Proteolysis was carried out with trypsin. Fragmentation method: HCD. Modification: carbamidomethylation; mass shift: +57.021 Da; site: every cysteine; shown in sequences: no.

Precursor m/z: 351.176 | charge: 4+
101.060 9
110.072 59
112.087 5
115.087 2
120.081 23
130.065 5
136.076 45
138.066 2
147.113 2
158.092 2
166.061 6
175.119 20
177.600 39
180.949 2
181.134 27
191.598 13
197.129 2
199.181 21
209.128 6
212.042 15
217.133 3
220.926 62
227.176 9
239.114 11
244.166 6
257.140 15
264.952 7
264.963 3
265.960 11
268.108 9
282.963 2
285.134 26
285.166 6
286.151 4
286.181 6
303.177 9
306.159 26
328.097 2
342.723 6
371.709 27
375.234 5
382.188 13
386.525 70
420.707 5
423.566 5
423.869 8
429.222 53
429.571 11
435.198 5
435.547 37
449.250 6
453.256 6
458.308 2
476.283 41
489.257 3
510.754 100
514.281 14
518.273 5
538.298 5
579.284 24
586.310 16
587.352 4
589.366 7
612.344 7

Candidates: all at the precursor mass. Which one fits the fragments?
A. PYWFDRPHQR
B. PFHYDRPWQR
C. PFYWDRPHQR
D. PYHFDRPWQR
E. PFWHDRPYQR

B
Compare the matched b and y ions: 3 for A, 12 for B, 5 for C, 7 for D and 5 for E.

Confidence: 0.99
Annotation:
110.072: immonium H
112.087: immonium R-NH3
120.081: immonium F
136.076: immonium Y
158.092: y1-NH3
175.119: y1
191.598: b3^2+
217.133: a2
257.140: int. FH-CO
285.134: int. FH
285.166: y2-H2O
286.151: y2-NH3
303.177: y2
371.709: y5^2+
382.188: b3
386.525: y8^3+
420.707: y6-NH3^2+
429.222: y6^2+
435.198: int. YDR
435.547: y9^3+
489.257: y3
510.754: y7^2+
579.284: y8^2+
586.310: y4